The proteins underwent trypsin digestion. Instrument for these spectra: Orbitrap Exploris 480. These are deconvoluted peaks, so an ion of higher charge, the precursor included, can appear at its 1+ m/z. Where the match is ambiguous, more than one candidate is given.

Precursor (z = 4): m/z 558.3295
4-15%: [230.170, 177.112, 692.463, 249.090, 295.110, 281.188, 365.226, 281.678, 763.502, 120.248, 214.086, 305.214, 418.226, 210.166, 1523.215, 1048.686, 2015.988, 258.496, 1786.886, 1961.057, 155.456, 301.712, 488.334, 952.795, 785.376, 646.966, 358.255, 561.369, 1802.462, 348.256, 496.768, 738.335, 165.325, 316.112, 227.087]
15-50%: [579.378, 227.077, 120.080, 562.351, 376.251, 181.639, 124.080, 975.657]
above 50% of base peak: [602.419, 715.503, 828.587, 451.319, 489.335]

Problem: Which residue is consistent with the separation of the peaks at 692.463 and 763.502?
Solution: Observed 71.039, residue mass 71.037, matched to alanine (A).

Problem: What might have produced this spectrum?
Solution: [+304.2071]-ALIILFM[+15.9949]TDEALQK[+304.2071] (very high)

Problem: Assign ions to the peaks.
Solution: imm(F) = 120.080; M[+15.9949]T internal = 249.090; y2-NH3++ = 281.678; FM[+15.9949] internal = 295.110; cleaved tag = 305.214; DEA internal = 316.112; a1 = 348.256; b1 = 376.251; y1 = 451.319; b2 = 489.335; y2-H2O = 561.369; y2-NH3 = 562.351; y2 = 579.378; b3 = 602.419; y3 = 692.463; b4 = 715.503; y4 = 763.502; b5 = 828.587; b6 = 975.657

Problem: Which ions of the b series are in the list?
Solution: b1, b2, b3, b4, b5 and b6.

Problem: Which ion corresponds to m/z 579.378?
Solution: That's y2 at m/z 579.378, in other words the last 2 residues (QK), charge 1+.

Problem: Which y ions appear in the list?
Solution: y1, y2, y3 and y4.

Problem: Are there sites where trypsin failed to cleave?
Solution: No, none.